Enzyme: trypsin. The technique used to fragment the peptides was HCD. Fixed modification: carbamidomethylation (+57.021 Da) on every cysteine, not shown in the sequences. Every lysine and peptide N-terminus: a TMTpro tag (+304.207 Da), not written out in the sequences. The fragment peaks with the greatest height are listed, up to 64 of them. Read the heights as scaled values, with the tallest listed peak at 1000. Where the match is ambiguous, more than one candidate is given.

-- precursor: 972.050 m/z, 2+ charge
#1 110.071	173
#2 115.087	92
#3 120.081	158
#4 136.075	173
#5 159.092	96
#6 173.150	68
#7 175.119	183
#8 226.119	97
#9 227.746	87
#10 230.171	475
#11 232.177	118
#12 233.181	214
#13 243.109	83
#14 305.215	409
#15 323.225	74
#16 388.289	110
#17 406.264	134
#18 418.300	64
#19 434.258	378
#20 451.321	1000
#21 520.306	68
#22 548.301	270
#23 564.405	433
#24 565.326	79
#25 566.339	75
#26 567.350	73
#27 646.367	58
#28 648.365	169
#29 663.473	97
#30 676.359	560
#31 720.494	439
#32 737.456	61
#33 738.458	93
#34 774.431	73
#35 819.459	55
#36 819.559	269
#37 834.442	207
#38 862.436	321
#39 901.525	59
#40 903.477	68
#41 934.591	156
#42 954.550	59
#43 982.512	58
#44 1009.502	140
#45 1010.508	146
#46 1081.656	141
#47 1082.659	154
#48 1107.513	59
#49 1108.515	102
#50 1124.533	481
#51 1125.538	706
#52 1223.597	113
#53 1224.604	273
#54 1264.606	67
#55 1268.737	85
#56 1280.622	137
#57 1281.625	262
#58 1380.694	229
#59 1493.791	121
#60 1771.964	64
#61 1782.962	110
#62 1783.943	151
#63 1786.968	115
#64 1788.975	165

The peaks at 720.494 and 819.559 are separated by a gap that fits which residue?
Observed difference: 99.065. Matching residue: valine (V). Residue mass: 99.068.

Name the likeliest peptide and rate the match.
ENQWFDVGVIK (almost certain)

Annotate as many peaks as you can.
120.081,imm(F)
159.092,imm(W)
243.109,internal NQ
305.215,tag ion
406.264,a1
434.258,b1
451.321,y1
520.306,a2
548.301,b2
564.405,y2
648.365,a3
663.473,y3
676.359,b3
720.494,y4
819.559,y5
834.442,a4
862.436,b4
934.591,y6
1009.502,b5
1010.508,b5 M+1
1081.656,y7
1082.659,y7 M+1
1107.513,b6-NH3
1124.533,b6
1223.597,b7
1280.622,b8

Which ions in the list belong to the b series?
b1, b2, b3, b4, b5, b6, b7 and b8.

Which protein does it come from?
Host cell factor 1 (HCFC1, P51610), residues 1809 to 1819.